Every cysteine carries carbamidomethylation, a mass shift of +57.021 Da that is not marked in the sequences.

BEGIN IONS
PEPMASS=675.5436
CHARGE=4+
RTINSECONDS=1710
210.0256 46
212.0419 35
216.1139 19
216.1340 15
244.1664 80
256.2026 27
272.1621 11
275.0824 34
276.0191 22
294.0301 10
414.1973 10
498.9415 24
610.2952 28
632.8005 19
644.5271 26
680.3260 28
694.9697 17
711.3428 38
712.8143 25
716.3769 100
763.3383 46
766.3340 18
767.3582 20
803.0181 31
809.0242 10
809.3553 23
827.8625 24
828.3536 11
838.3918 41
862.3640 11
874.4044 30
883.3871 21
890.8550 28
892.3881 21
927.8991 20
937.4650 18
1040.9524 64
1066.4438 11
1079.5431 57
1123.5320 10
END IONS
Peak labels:
m/z 610.2952: y5
m/z 711.3428: y6
m/z 874.4044: y7
m/z 632.8005: y10++
m/z 712.8143: y11++
m/z 763.3383: y12++
m/z 827.8625: y13++
m/z 892.3881: y14++
m/z 927.8991: y15++
m/z 1040.9524: y17++
m/z 809.0242: y20+++
m/z 862.3640: y21+++
m/z 275.0824: b2
m/z 883.3871: y14-H2O++
m/z 809.3553: y20+++ 13C
Assignment: NCESKPEAEETCFDKYTGNTYR
Estimated confidence: 99%
Competing matches: none
PTMs: only the fixed ones | Formula: C112H167N31O43S2 | Error: +6.6 ppm | Bond coverage: 12 of 21 | Taxon: Homo sapiens | Order not shown by the fragments: E3-K5, P6-E7, F13-K15, G18-R22

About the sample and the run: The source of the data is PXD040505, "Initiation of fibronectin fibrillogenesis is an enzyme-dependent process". Source species: Homo sapiens. Protein cleavage by trypsin. Tandem mass spectra were obtained by HCD.